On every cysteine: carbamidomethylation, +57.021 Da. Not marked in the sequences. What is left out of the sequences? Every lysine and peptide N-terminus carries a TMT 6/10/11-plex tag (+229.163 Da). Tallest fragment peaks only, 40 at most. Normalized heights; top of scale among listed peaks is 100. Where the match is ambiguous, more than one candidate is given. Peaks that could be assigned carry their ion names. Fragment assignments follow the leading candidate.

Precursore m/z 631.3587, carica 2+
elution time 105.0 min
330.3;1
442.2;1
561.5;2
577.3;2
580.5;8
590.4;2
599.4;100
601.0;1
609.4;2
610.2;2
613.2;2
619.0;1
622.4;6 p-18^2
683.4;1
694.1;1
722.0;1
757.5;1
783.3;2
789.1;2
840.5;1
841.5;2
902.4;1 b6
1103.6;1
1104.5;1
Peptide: TM(+15.99)TPLLGQR
Certainty: 70%

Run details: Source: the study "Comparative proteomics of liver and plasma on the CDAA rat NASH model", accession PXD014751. Sampled organism(s): Rattus norvegicus. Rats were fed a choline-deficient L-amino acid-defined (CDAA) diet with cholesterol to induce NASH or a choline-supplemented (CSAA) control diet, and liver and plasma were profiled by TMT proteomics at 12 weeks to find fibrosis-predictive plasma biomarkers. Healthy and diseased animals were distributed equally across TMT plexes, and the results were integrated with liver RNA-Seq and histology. Sample conditions: strain: Han Wistar (RjHan:WI); time: 12 weeks on diet; diet: CDAA and CSAA animals mixed in one TMT plex. Proteins were subjected to digestion with trypsin. Fragment spectra were generated by CID and measured on Orbitrap Fusion Lumos. Fragment m/z values are accurate only to about 0.5.